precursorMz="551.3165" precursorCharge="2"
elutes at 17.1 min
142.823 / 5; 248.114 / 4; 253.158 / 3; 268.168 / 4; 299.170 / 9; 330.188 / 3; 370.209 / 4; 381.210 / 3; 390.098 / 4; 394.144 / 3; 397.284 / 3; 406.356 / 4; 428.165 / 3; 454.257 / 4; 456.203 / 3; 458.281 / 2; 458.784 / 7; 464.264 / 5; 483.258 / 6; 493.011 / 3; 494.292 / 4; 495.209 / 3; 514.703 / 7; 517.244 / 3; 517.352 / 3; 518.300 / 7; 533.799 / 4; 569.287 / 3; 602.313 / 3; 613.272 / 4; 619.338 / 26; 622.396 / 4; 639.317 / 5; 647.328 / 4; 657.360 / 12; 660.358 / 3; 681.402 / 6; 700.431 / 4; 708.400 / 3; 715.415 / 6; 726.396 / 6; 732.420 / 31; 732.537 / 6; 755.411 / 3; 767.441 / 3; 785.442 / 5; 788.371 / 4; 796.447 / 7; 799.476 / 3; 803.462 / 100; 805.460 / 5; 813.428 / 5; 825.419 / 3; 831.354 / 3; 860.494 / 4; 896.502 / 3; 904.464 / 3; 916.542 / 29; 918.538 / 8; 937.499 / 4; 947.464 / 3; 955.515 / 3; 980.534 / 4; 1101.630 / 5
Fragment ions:
m/z 619.338: y5
m/z 732.420: y6 +I
m/z 803.462: y7 +A
m/z 916.542: y8 +I
m/z 494.292: y9 2+ +A
m/z 299.170: b3 +NAI
m/z 370.209: b4 +A
m/z 955.515: b9
m/z 602.313: y5-NH3
m/z 785.442: y7-H2O
m/z 937.499: b9-H2O
Proposed sequence: NAIAITNKEK, 99%
PTMs: none
Chemical formula: C47H84N14O16
Calculated mass: 1100.6190 Da
Mass error: -0.5 ppm
Matched intensity: 49%
Cleavages seen: 6 of 9
Observed mass: 1100.618 Da

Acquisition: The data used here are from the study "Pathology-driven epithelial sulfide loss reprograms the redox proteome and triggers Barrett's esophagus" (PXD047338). Organism(s): Homo sapiens. The digestion used trypsin. Note that the instrument was timsTOF Pro 2.